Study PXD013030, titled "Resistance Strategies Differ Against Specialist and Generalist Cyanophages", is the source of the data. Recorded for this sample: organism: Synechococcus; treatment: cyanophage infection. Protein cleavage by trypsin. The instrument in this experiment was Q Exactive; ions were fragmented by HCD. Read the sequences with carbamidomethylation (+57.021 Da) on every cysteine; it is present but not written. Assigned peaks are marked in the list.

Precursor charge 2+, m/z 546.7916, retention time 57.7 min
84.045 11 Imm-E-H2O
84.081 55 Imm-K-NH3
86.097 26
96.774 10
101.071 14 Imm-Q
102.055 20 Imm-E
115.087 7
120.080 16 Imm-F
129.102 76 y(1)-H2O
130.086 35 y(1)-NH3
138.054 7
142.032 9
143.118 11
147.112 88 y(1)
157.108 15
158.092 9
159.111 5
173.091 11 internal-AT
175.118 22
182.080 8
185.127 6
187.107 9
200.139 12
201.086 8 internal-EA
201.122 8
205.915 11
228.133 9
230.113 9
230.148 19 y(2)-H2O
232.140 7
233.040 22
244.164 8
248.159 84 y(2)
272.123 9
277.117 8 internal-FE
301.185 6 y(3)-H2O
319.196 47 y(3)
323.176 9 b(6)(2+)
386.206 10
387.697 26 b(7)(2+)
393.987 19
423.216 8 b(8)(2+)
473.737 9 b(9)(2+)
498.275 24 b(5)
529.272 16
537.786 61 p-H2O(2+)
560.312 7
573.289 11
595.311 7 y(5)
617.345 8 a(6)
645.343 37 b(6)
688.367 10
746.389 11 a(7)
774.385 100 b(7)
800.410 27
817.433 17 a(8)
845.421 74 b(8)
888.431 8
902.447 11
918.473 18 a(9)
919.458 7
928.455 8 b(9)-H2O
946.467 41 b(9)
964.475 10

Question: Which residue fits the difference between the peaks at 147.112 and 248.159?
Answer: The distance between the peaks is 101.047, which fits the residue mass of threonine (T), 101.048.

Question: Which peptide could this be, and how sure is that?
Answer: RQAAAFEATK
Reliability: 99%
Next best: none

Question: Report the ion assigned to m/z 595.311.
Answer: The m/z 595.311 peak is y(5), meaning the last 5 residues (FEATK), charge 1+.

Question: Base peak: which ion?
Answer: Ion b(7) is the peak at m/z 774.385: the first 7 residues (RQAAAFE), charge 1+.

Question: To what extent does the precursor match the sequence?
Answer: Since the calculated m/z is 546.7935, the error works out to -3.4 ppm.